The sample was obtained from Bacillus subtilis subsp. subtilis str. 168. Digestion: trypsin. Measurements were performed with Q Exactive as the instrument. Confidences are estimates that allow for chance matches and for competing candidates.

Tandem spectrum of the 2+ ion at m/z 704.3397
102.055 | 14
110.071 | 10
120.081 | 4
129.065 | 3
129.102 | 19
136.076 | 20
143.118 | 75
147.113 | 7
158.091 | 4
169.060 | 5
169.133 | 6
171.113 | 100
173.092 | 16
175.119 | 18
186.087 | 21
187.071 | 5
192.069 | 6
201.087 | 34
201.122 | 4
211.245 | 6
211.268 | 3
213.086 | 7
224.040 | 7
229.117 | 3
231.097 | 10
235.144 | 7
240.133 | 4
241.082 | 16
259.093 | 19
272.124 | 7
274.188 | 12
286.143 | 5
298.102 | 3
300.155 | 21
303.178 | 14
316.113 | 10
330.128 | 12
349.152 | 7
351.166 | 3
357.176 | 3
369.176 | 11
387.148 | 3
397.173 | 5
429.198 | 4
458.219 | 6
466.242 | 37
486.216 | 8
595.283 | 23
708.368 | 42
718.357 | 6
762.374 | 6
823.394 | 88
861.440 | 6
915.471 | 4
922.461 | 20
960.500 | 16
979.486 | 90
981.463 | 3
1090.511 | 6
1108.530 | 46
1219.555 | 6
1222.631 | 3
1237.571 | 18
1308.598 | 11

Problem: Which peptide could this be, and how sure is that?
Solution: VAEEGVDLEYGAR
Confidence in the match: firm

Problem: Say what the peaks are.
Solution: y1 (175.119) | y3 (303.178) | y4 (466.242) | y5 (595.283) | y6 (708.368) | y7 (823.394) | y8 (922.461) | y9 (979.486) | y10 (1108.530) | y11 (1237.571) | y12 (1308.598) | b2 (171.113) | b3 (300.155) | b4 (429.198) | b5 (486.216) | y1-NH3 (158.091) | y10-H2O (1090.511) | y11-H2O (1219.555) | a2 (143.118) | int. GA (129.065) | int. EG-H2O (169.060) | int. AE-CO (173.092) | int. EG (187.071) | int. AE (201.087) | int. DL-CO (201.122) | int. DL (229.117) | int. EE-CO (231.097) | int. EE-H2O (241.082) | int. EE (259.093) | int. GVD (272.124) | int. EEG-H2O (298.102) | int. EEG (316.113) | int. AEE (330.128) | int. AEEG (387.148) | imm(E) (102.055) | imm(Y) (136.076)

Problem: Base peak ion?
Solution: At m/z 171.113: b2, corresponding to the first 2 residues (VA), charge 1+.

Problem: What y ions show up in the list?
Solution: y1, y3, y4, y5, y6, y7, y8, y9, y10, y11 and y12.

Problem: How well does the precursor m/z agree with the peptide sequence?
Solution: The m/z should be 704.3412 in theory, so the error is -2.1 ppm.

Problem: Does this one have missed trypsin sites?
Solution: None.